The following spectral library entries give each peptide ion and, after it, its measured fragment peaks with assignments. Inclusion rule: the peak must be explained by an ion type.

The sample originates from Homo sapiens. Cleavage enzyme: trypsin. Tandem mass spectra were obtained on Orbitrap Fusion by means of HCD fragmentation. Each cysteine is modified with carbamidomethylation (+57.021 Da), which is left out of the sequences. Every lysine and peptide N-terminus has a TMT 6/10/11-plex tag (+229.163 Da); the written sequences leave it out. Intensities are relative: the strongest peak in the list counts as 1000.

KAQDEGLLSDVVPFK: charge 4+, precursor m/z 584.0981
BEGIN PEAKS
(120.081,16) Imm-F
(230.170,38) intact tag
(310.702,193) y3^2
(376.276,149) y1
(451.279,46) b4^2
(515.801,27) b5^2
(523.344,166) y2
(544.312,96) b6^2
(558.833,11) y8-17^2
(600.854,311) b7^2
(620.397,580) y3
(657.396,146) b8^2
(691.906,23) b9-18^2
(700.913,53) b9^2
(719.468,24) y4
(749.420,66) b10-18^2
(758.425,1000) b10^2
(807.960,166) b11^2
(857.495,20) b12^2
(901.555,10) b4
(1200.693,10) b7
END PEAKS
Certainty: 0.99

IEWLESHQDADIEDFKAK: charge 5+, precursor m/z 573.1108
BEGIN PEAKS
(102.055,95) Imm-E
(110.071,75) Imm-H
(120.081,114) Imm-F
(159.091,40) Imm-W
(230.170,192) intact tag
(343.253,47) b1
(376.275,120) y1
(402.789,191) y3^2
(430.156,38) QDAD internal
(447.312,226) y2
(472.297,140) b2
(476.323,315) y4^2
(533.836,715) y5^2
(562.801,66) b7^2
(589.352,215) y6-18^2
(598.358,414) y6^2
(620.360,32) DFK internal
(626.831,115) b8^2
(630.379,28) a3
(654.901,54) y7^2
(658.375,177) b3
(684.343,256) b9^2
(712.416,35) y8^2
(719.861,101) b10^2
(768.371,55) b11-18^2
(768.865,94) b11-17^2
(771.462,80) b4
(777.375,1000) b11^2
(833.916,51) b12^2
(900.503,124) b5
(969.524,31) b6-18
(987.535,164) b6
(1124.594,40) b7
END PEAKS
Certainty: 0.99

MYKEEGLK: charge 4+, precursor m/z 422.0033
BEGIN PEAKS
(102.055,134) Imm-E
(136.076,91) Imm-Y
(230.170,363) intact tag
(241.082,36) EE-18 internal
(245.183,18) y2^2
(259.092,20) EE internal
(333.215,32) a1
(359.248,22) y1-17
(361.211,148) b1
(376.275,1000) y1
(441.269,398) b3^2
(487.307,22) KE internal
(489.360,119) y2
(505.791,381) b4^2
(524.274,41) b2
(546.381,217) y3
(561.308,15) b5-18^2
(570.312,272) b5^2
(589.818,67) b6-18^2
(598.823,398) b6^2
(657.415,26) y4-18
(675.424,37) y4
END PEAKS
Certainty: 0.99

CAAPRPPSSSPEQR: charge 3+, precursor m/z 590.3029
BEGIN PEAKS
(112.087,56) Imm-R-17
(175.119,308) y1
(230.171,232) intact tag
(286.151,56) y2-17
(303.177,710) y2
(390.201,75) b1
(393.218,519) b5^2
(444.214,56) y8^2
(461.239,141) b2
(492.741,286) y9^2
(532.275,354) b3
(584.303,90) precursor-18^3
(619.316,58) y11^2
(620.819,351) b10^2
(654.841,58) y12^2
(690.356,170) y13^2
(703.340,98) y6
(733.867,1000) b12^2
(768.404,283) b5-17
(785.429,56) b5
(790.371,115) y7
(797.898,220) b13^2
(887.425,225) y8
(967.453,65) y9-17
(984.475,664) y9
(1220.604,59) y11-17
END PEAKS
Certainty: 0.99